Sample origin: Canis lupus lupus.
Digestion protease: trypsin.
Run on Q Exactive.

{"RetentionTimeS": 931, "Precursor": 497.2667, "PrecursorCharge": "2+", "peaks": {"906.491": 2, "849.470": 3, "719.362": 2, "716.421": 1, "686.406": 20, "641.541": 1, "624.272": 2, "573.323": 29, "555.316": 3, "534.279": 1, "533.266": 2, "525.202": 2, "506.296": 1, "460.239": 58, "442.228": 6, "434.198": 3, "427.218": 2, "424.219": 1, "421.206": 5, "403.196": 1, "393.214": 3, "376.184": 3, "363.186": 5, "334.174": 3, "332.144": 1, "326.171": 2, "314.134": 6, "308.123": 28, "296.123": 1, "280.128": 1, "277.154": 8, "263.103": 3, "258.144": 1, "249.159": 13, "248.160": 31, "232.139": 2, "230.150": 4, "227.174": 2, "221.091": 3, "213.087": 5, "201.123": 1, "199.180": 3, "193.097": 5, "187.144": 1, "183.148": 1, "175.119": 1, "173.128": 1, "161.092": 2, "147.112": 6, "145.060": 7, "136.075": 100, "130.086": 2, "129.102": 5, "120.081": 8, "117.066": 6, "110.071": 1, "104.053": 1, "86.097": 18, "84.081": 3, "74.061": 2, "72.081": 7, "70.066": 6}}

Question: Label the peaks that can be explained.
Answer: 70.066: imm P, 74.061: imm T, 84.081: imm K-NH3, 86.097: imm L/I, 117.066: a2, 129.102: y1-H2O, 130.086: y1-NH3, 136.075: imm Y, 145.060: b2, 147.112: y1, 193.097: GY-CO internal, 199.180: LL-CO internal, 213.087: PD internal, 221.091: GY internal, 227.174: LL internal, 230.150: y2-H2O, 248.160: y2, 249.159: YL-CO internal, 277.154: YL internal, 280.128: a3, 296.123: PDT-H2O internal, 308.123: b3, 314.134: PDT internal, 326.171: LPD internal, 334.174: GYL internal, 363.186: y3, 393.214: a4, 403.196: b4-H2O, 421.206: b4, 427.218: LPDT internal, 442.228: y4-H2O, 460.239: y4, 555.316: y5-H2O, 573.323: y5, 686.406: y6, 849.470: y7, 906.491: y8

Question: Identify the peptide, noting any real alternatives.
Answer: SGYLLPDTK (prob. 99%)

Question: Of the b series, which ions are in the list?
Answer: b2, b3 and b4.